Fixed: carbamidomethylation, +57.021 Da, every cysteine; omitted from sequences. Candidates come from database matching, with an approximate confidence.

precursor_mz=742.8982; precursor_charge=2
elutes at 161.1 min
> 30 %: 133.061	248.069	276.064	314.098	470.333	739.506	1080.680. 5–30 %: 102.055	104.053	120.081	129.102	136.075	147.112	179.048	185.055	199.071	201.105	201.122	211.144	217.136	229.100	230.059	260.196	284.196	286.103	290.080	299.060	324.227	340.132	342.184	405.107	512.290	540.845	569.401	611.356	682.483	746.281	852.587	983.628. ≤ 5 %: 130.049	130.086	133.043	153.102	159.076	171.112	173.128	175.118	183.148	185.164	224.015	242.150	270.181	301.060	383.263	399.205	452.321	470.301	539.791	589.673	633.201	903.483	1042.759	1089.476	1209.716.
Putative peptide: N(+0.98)CEPMIGLVPILK (prob. 0.99)
PTMs: deamidation on N1 | Bond coverage: 10 of 12 | Order taken from the database: N1-C2, P10-I11
Peak identities: imm. E = 102.055, imm. M = 104.053, y1-H2O = 129.102, y1-NH3 = 130.086, imm. C(cam) = 133.043, y1 = 147.112, int. IG = 171.112, int. PI-CO = 183.148, int. PM-CO = 201.105, int. PI = 211.144, int. PM = 229.100, a2 = 248.069, y2 = 260.196, int. GLV = 270.181, b2 = 276.064, int. IGL = 284.196, int. CE = 290.080, int. PIL = 324.227, int. PMI = 342.184, int. IGLV = 383.263, int. PMIG = 399.205, b3 = 405.107, y4-H2O = 452.321, y4 = 470.333, int. PMIGL = 512.290, y10 2+ = 540.845, y5 = 569.401, int. PMIGLV = 611.356, b5 = 633.201, y6 = 682.483, y7 = 739.506, b6 = 746.281, y8 = 852.587, y9 = 983.628, y10 = 1080.680, y11 = 1209.716

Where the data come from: Organism of origin: Homo sapiens. Sample conditions: method: strong cation exchange fractionation; extract: strong cation exchange peptide fraction; fraction: SCX fraction 3. Protein digestion was performed with trypsin. Precursor fragmentation: HCD.